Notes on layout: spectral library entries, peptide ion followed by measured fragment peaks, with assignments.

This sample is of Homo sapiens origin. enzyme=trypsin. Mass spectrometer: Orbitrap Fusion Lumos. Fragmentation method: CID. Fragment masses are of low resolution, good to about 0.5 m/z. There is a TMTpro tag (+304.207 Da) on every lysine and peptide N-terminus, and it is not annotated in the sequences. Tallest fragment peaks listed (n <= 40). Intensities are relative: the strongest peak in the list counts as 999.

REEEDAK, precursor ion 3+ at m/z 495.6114
305.01 38
321.08 32
323.10 23
360.03 66
366.11 14
373.26 16
380.13 107
388.11 13
406.14 17
424.59 57 b4²⁺
432.96 28
433.63 28
445.44 23
451.16 51 y1
462.86 52
465.13 111
477.10 68
477.86 13
478.77 29
481.10 19
482.18 296 b5²⁺
483.47 14
486.40 119
489.43 26
517.61 18
522.18 137 y2
523.43 26
526.65 36
584.16 15
619.26 17
628.32 36
637.18 23 y3
656.21 81
664.83 999
666.03 51
678.82 88
807.30 15
833.44 12
963.31 14
1172.39 17
P(correct): 95%

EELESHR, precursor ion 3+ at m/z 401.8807
175.25 101
253.21 103
255.60 131
305.13 131
312.06 125 y2
321.24 284 y5²⁺
323.13 140
323.93 77
328.03 111
329.25 239
335.40 255
338.07 98
339.98 66
351.54 114
355.64 80
357.85 132
358.97 100
362.63 66
364.01 81
369.19 84
371.99 179
376.79 83
380.58 373
382.06 87 y3-NH3
383.16 93
384.00 550
385.03 221
385.68 128 y6²⁺
386.83 121
389.74 129
391.34 106
392.77 999
395.78 585 p-H2O³⁺
419.88 111
434.06 154 b1
452.98 80
528.07 329 y4
529.12 81 y4 M+1
563.09 483 b2
676.20 127 b3
P(correct): 95%

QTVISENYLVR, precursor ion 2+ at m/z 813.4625
405.11 101 a1
433.04 319 b1
534.22 112 b2
601.00 175
615.21 136 b3-H2O
620.18 339
633.25 276 b3
664.35 456 y5
695.00 95
746.39 395 b4
769.14 122
777.21 163
780.77 222
783.38 128
790.88 131
791.61 100
792.34 91
793.04 239 y6
795.19 759
796.44 213
798.53 98
804.56 999 p-H2O²⁺
880.29 327 y7
944.28 110 b6-H2O
962.37 221 b6
993.54 466 y8
1092.40 182 y9
1193.49 565 y10
1239.42 123 b8
1352.65 104 b9
1396.62 197
1451.76 208 b10
1464.71 397
1465.68 548
1466.61 297
1467.62 278
1468.63 376
1469.65 386
1470.62 472
1471.68 496
P(correct): 99%

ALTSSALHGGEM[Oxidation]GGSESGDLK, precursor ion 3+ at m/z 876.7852
451.20 72 y1
543.11 36
564.25 101 y2
571.82 57 b9²⁺
664.85 87 b11²⁺
736.43 63 y4
738.26 78 b12²⁺
772.24 35 y13²⁺
795.39 34 b14²⁺
817.48 41 b6-H2O
823.57 115 y5
831.59 36
835.25 64 b6
840.80 127 y14²⁺
844.04 60
844.74 64
849.53 158
852.87 37
855.43 999
856.47 65
858.22 43
859.13 63
862.20 63
864.97 134
903.24 42 b16²⁺
946.94 58 b17²⁺
948.52 136 b7
952.39 33 y6
1000.65 51
1001.49 40
1033.00 146 b19²⁺
1085.38 44 b8
1089.37 41 b20²⁺
1153.43 45 y9
1226.98 38
1234.17 124
1235.08 61
1236.18 141
1237.13 100
1543.61 35 y13
P(correct): 99%

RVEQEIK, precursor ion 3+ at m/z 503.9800
309.07 28
345.17 789 b3²⁺
388.26 16
392.63 24
400.66 19
409.15 30 b4²⁺
426.07 34
451.13 134 y1
452.09 18 y1 M+1
459.98 40
465.05 20
473.84 162 b5²⁺
485.97 27
494.55 31
495.21 22
498.02 67
516.37 17
529.10 18
530.37 63 b6²⁺
539.29 48
564.20 98 y2
581.17 39
639.54 49
640.81 41
666.44 67
668.19 23
669.35 22
675.36 999 y3-H2O
676.86 283
677.69 285
678.43 212
689.40 55 b3
690.24 54
691.26 35
692.22 22
693.23 29 y3
803.28 19
804.38 51
821.37 196 y4
822.42 37 y4 M+1
P(correct): 85%